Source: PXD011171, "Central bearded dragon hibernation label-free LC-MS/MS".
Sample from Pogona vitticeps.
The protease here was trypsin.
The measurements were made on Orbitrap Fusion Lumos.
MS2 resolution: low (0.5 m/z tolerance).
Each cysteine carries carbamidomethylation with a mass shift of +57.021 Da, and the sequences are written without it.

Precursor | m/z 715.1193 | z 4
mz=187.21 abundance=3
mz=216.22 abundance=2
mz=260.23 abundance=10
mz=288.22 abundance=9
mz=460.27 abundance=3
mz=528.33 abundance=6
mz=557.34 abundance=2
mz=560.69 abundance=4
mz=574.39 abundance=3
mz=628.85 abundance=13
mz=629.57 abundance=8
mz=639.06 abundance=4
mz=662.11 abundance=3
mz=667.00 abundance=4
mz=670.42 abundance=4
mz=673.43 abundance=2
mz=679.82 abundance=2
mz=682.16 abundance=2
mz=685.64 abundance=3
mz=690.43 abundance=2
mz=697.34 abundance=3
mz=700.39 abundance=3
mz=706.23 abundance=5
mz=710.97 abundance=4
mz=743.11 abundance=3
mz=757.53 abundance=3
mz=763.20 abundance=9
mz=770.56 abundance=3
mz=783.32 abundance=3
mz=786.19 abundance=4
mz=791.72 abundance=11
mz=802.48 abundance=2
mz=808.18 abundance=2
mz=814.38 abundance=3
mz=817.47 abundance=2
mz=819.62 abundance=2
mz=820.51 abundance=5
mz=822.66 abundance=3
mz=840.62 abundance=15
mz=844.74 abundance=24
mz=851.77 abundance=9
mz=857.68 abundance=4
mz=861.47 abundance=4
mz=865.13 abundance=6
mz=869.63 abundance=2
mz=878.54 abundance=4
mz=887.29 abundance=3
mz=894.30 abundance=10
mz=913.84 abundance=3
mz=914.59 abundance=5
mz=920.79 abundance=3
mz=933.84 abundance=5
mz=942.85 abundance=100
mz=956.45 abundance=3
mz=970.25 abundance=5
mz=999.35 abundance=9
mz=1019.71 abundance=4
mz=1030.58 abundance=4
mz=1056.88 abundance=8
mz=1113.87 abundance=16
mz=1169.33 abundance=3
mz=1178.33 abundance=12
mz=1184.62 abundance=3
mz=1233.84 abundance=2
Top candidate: TWNTENDLPVYLARPGTTAQTPRQK
Confidence: high, 99%
Mods: none | Error: -1.3 ppm | Bonds covered: 14 of 24 | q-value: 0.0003
Peak assignments: y17++ (942.85); y15++ (844.74); y20++ (1113.87); y17+++ (628.85); y21++ (1178.33); a2 (260.23); y16++ (894.30); y18++ (999.35); y14++ (763.20); b2 (288.22); y23-H2O+++ (851.77); y5 (629.57); y19++ (1056.88); y4 (528.33); b16++ (914.59); b7 (861.47); y9 (1030.58); y11 (1184.62); y6 (757.53)